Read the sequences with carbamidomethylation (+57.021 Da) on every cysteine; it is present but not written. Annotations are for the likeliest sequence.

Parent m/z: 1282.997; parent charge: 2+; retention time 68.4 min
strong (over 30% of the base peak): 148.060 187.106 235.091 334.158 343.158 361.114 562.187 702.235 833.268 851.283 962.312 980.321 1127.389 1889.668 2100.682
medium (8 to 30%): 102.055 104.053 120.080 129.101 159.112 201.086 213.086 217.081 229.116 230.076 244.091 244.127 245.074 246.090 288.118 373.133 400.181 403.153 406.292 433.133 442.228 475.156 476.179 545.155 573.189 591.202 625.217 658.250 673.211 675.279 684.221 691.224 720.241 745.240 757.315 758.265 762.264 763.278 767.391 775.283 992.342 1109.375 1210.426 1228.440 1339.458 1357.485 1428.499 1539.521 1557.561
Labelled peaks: immonium E = 102.055; immonium M = 104.053; immonium F = 120.080; y1 = 148.060; internal VS-CO = 159.112; internal VS = 187.106; internal EA = 201.086; y2-H2O = 217.081; internal DL = 229.116; internal ND = 230.076; y2 = 235.091; internal GEG = 244.091; internal DE = 245.074; internal NM = 246.090; b3 = 288.118; y3 = 334.158; internal NDL = 343.158; internal MND = 361.114; internal EGMD = 433.133; internal NDLV = 442.228; internal NMND = 475.156; b5 = 476.179; b6-H2O = 573.189; b6 = 591.202; b7-H2O = 702.235; b7 = 720.241; b8-H2O = 833.268; b8 = 851.283; b9-H2O = 962.312; b9 = 980.321; b10-H2O = 1109.375; b10 = 1127.389; b11-H2O = 1210.426; b11 = 1228.440; b12-H2O = 1339.458; b12 = 1357.485; b13 = 1428.499; b14 = 1557.561; b17 = 1889.668
Rank 1: TGEGMDEMEFTEAESNMNDLVSE
Est. probability: 99%
PTMs: none | Calculated mass: 2563.9877 Da | Matched intensity: 69% | Neutral mass: 2563.979 Da

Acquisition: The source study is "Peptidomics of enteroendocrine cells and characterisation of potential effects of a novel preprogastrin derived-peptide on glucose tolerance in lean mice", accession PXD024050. The sample was taken from Mus musculus. The peptides were not produced by a protease digestion step. Measurements were performed with Q Exactive as the instrument.